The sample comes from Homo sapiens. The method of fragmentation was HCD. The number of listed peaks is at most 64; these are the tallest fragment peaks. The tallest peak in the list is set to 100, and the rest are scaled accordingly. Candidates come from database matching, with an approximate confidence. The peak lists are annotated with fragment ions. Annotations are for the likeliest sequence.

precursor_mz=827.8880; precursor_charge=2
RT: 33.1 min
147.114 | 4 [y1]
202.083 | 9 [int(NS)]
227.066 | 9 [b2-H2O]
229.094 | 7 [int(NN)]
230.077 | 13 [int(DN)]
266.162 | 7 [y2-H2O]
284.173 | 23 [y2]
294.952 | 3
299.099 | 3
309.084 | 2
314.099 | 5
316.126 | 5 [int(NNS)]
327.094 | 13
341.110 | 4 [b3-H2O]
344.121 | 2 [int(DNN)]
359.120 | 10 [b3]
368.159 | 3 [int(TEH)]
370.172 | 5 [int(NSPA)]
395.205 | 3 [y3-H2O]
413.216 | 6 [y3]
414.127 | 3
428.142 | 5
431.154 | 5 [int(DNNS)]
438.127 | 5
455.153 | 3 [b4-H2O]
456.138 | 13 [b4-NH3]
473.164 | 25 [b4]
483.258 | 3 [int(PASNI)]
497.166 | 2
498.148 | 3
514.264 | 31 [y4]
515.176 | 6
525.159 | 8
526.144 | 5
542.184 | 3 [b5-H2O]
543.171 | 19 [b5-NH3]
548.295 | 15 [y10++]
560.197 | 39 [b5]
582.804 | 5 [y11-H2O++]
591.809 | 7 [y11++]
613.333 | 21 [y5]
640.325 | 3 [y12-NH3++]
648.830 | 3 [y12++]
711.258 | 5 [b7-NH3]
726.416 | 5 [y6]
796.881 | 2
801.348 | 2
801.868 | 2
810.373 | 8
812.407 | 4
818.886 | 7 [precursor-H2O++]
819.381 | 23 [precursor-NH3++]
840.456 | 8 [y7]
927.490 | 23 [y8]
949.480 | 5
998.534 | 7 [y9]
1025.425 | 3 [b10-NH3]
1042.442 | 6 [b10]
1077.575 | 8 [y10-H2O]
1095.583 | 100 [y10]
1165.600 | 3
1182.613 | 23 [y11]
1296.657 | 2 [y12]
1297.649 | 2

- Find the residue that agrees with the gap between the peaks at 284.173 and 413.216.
  A difference of 129.043 is observed; it matches glutamate (E), residue mass 129.043.

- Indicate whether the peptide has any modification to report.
  Yes. To be listed: acetylation on the N-terminus.

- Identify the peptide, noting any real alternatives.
  [Acetyl]-SDNNSPASNIVTEHK (high)

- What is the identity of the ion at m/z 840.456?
  m/z: 840.456 | Ion: y7 | Description: the last 7 residues (NIVTEHK), charge 1+

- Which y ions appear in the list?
  y1, y2, y3, y4, y5, y6, y7, y8, y9, y10, y11 and y12.

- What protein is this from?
  Gametocyte-specific factor 1 (GTSF1, Q8WW33), residues 127 to 141.

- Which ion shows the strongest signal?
  m/z 1095.583, ion y10, the last 10 residues (PASNIVTEHK), charge 1+.